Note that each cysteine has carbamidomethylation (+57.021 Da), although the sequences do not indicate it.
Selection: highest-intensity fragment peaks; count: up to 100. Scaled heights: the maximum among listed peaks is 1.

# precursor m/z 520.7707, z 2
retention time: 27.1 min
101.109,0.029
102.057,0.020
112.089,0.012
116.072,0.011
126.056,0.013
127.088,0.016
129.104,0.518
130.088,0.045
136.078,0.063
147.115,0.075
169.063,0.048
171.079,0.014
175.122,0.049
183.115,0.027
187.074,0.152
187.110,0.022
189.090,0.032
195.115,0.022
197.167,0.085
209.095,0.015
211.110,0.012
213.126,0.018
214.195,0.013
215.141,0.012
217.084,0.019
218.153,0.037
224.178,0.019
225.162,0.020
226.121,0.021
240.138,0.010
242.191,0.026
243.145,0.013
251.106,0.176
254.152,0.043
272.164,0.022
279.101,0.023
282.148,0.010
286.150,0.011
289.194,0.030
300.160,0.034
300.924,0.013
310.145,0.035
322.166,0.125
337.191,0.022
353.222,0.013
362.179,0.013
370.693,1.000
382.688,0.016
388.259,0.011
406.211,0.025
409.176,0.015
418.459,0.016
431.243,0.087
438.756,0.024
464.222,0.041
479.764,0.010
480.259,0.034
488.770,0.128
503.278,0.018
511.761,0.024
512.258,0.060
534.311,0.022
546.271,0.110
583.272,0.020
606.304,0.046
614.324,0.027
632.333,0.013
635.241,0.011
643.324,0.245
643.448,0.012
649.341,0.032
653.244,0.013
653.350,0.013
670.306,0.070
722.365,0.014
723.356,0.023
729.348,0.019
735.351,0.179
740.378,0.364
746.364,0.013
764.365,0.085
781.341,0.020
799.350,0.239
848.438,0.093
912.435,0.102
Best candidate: KIESFM[Oxidation]NR
Conf.: 0.99
Mods: oxidation on M6 | Formula: C44H73N13O14S | Cleavages seen: 5 of 7 | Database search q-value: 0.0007 | Protein match: YtxH domain-containing protein (RAK27_12110, A0AAW9JV24) | Protein positions: 32-39
Annotated peaks:
a1	101.109
imm E	102.057
imm R-NH3	112.089
y1	175.122
a2	214.195
b2-H2O	224.178
b2-NH3	225.162
b2	242.191
b3-H2O	353.222
prec-CH4SO^2	488.770
prec-H2O^2	511.761
prec-NH3^2	512.258
y4	583.272
y5-CH4SO	606.304
y5	670.306
b6-NH3	735.351
y6-H2O	781.341
y6	799.350
y7-CH4SO	848.438
y7	912.435

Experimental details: Recorded for this sample: material: bacterial cells; medium: meat simulation medium; time: exponential growth phase. Cleaved with trypsin. Run on Q Exactive HF-X, fragmented with HCD.